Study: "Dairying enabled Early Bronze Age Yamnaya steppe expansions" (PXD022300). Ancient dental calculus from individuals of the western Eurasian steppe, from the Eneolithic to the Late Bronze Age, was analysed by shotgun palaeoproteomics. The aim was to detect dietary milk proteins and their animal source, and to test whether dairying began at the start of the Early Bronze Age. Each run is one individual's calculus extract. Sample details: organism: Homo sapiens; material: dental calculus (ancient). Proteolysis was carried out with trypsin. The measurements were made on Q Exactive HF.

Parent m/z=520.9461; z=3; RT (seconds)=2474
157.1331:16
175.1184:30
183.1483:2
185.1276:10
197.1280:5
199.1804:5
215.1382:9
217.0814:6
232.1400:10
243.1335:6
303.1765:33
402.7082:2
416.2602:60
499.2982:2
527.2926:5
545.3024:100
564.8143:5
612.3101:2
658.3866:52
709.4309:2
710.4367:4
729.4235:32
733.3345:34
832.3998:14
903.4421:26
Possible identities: {"TKSTAEDVAIELAGR": "99%"}
PTMs: none; Elemental formula: C65H113N19O25; Calculated mass: 1559.8155 Da; Explained intensity: 92%; Precursor neutral mass: 1559.816 Da; Order taken from the database: T1-D7
Labelled peaks:
  175.1184 y1+
  232.1400 y2+
  303.1765 y3+
  416.2602 y4+
  545.3024 y5+
  658.3866 y6+
  729.4235 y7+
  733.3345 b7+
  832.3998 b8+
  903.4421 b9+
  527.2926 y5-H2O+
  157.1331 int AI-CO
  185.1276 int AI
  215.1382 int IE-CO
  243.1335 int IE